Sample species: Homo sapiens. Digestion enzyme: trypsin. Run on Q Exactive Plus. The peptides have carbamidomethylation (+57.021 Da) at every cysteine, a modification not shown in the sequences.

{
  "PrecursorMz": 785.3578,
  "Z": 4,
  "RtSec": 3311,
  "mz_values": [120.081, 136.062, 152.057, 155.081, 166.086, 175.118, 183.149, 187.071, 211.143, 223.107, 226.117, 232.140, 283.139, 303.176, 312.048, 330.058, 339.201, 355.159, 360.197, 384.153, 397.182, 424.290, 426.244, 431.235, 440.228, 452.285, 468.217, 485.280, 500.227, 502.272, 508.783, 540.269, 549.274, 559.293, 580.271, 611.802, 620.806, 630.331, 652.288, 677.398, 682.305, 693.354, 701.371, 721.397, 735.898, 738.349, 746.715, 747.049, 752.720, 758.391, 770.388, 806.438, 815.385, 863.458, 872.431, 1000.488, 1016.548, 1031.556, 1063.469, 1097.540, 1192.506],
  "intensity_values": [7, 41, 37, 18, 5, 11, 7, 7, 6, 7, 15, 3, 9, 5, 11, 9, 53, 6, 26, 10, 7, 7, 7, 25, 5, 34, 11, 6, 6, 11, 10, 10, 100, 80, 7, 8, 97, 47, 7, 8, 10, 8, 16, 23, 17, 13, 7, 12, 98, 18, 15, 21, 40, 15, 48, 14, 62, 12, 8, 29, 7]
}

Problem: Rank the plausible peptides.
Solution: PLQLPGAEGPAIS(ph)DGEEGGGEPGAGGGAAGAAGAGR, 0.99

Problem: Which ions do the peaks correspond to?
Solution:
- int(PG), 155.081
- y1, 175.118
- a2, 183.149
- int(EG), 187.071
- b2, 211.143
- int(PGA), 226.117
- y2, 232.140
- int(PGAG), 283.139
- y3, 303.176
- b3, 339.201
- int(PGAE), 355.159
- y4, 360.197
- int(PGAGGG), 397.182
- a4, 424.290
- y5, 431.235
- b4, 452.285
- y6, 502.272
- y15^2, 549.274
- y7, 559.293
- y8, 630.331
- b7, 677.398
- y9, 701.371
- y10, 758.391
- b8, 806.438
- b9, 863.458
- y12, 872.431
- y14, 1000.488
- b11, 1031.556
- y15, 1097.540

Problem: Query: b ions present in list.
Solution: b2, b3, b4, b7, b8, b9 and b11.